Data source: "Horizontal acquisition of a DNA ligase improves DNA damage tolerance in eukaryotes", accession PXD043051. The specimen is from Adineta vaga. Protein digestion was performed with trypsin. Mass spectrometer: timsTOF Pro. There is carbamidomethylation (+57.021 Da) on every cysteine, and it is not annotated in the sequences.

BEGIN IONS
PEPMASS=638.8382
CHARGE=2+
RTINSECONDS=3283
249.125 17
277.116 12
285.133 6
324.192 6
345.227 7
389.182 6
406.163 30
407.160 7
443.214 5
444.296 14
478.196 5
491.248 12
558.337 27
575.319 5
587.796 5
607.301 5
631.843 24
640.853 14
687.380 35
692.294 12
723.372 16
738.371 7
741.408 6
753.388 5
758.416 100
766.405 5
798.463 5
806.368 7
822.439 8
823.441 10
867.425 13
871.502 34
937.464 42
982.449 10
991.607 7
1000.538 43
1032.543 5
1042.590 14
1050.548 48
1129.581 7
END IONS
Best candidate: FEEIAENVLGR
Confidence: 90%
Molecular formula: C56H89N15O19 | Theoretical neutral mass: 1275.6459 Da | Mass error: +12.5 ppm | Backbone bonds with an ion: 8 of 10 | Precursor neutral mass: 1275.662 Da
Peak assignments:
758.416  y7
1000.538  y9
687.380  y6
871.502  y8
406.163  b3
558.337  y5
249.125  a2
444.296  y4
277.116  b2
345.227  y3
1129.581  y10
443.214  int EEIA
Another precursor seems to contribute: NILDVDYNALK (2+), giving y6 723.372, y7 822.439, y8 937.464, y9 1050.548